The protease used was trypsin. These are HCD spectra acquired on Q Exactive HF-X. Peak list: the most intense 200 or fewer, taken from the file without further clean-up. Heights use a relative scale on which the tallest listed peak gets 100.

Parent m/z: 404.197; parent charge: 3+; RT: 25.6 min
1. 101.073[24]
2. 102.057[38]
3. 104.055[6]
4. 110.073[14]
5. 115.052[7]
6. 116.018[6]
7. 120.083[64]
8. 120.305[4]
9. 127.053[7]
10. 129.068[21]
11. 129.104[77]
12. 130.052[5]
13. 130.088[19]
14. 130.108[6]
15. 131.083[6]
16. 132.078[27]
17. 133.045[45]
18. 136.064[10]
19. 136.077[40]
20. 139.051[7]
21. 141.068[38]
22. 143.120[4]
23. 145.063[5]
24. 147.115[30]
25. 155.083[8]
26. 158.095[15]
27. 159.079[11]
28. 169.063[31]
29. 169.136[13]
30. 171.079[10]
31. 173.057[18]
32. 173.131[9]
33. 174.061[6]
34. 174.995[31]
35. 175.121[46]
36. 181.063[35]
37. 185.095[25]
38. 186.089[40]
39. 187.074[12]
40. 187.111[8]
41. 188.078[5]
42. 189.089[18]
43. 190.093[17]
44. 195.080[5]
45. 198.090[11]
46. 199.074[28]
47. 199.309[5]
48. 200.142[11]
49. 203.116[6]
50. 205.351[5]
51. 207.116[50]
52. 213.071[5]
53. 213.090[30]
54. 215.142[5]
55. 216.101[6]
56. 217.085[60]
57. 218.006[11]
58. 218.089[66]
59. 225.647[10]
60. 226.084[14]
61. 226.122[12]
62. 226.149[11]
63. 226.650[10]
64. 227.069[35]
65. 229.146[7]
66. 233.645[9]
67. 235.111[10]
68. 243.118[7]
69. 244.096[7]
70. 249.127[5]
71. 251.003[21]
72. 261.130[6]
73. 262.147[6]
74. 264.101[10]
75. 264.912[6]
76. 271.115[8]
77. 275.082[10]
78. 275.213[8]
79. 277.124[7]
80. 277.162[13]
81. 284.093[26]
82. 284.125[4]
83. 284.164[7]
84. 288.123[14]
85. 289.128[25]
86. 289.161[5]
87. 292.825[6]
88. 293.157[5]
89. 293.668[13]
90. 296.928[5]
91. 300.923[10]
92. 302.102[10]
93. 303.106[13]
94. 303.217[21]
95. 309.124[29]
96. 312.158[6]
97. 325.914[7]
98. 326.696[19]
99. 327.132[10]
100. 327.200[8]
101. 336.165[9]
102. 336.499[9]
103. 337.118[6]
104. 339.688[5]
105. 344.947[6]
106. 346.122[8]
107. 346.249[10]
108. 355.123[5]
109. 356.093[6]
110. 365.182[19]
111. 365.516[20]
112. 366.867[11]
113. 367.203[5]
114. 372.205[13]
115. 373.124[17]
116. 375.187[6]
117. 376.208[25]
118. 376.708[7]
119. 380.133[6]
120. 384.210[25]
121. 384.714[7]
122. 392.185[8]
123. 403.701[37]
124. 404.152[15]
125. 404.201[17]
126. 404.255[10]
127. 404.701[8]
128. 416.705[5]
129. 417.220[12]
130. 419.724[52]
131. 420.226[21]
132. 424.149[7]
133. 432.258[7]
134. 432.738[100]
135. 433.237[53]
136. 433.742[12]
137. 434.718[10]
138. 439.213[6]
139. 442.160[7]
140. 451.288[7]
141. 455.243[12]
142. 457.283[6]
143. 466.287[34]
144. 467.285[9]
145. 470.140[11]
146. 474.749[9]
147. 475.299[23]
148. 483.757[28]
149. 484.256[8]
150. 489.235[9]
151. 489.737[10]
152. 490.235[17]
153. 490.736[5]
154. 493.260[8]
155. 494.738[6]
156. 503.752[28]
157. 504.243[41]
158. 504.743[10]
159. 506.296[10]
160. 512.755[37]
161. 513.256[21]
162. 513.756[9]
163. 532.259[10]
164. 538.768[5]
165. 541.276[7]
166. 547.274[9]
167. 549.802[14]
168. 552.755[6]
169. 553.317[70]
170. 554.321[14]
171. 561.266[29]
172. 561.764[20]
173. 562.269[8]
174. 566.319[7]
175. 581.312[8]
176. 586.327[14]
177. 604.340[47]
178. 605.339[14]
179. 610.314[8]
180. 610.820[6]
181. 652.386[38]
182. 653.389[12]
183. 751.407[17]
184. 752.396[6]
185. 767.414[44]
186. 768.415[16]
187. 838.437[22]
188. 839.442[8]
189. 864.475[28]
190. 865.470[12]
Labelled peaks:
147.115  y1 +K
275.213  y2 +K
346.249  y3 +A
475.299  y4 +E
604.340  y5 +E
751.407  y6 +F
376.208  y6++
838.437  y7 +S
419.724  y7++
455.243  y8++ +A
483.757  y9++ +G
302.102  b3 +EDG
129.104  y1-H2O
130.088  y1-NH3
457.283  y4-H2O
229.146  y4-H2O++
586.327  y5-H2O
293.668  y5-H2O++
474.749  y9-H2O++
532.259  y10-H2O++
227.069  b2-H2O
284.093  b3-H2O
442.160  b5-H2O
102.057  a1
217.085  a2
198.090  internal GAS-H2O
216.101  internal GAS
244.096  internal DGA
120.083  F immonium
130.108  y1-H2O isotope
376.708  y6++ isotope
420.226  y7++ isotope
484.256  y9++ isotope
605.339  y5 isotope
839.442  y7 isotope
Suggested sequence: EDGASFEEAKK
Estimated probability: 0.99
Lower-ranked matches: none close
Modified residues: none; Cleavages seen: 9 of 10; Measured neutral mass: 1209.569 Da